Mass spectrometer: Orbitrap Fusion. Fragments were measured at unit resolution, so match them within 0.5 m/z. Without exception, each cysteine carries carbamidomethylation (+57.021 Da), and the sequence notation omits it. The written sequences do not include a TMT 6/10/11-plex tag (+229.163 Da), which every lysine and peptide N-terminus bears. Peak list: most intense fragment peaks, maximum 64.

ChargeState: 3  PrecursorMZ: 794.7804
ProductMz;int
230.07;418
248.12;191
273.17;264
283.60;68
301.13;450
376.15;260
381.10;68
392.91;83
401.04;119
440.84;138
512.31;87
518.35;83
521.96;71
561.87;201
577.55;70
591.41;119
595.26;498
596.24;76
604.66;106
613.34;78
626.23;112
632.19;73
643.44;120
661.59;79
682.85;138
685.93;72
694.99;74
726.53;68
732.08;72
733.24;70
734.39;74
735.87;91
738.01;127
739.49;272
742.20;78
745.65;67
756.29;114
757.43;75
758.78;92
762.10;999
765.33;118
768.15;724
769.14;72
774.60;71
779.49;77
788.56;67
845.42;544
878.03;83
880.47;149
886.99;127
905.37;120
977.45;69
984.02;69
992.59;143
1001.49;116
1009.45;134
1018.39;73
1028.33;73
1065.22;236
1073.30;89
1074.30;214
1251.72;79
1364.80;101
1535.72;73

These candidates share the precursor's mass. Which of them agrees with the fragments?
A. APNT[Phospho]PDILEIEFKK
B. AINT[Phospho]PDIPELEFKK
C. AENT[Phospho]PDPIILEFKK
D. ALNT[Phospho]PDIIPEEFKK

A (APNT[Phospho]PDILEIEFKK).

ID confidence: 99%
Labelled peaks: a1 at 273.17; b1 at 301.13; y1 at 376.15; y3++ at 440.84; b3 at 512.31; y5++ at 561.87; b4-H3PO4 at 595.26; b4-H3PO4 isotope at 596.24; y6++ at 626.23; y7++ at 682.85; y8++ at 739.49; prec-H3PO4+++ at 762.10; y10++ at 845.42; y3 at 880.47; y11-H3PO4++ at 886.99; b6 at 905.37; y12-H2O++ at 984.02; y13-H3PO4++ or y4-NH3 at 992.59; y4 at 1009.45; b7 at 1018.39; y6 at 1251.72; y7 at 1364.80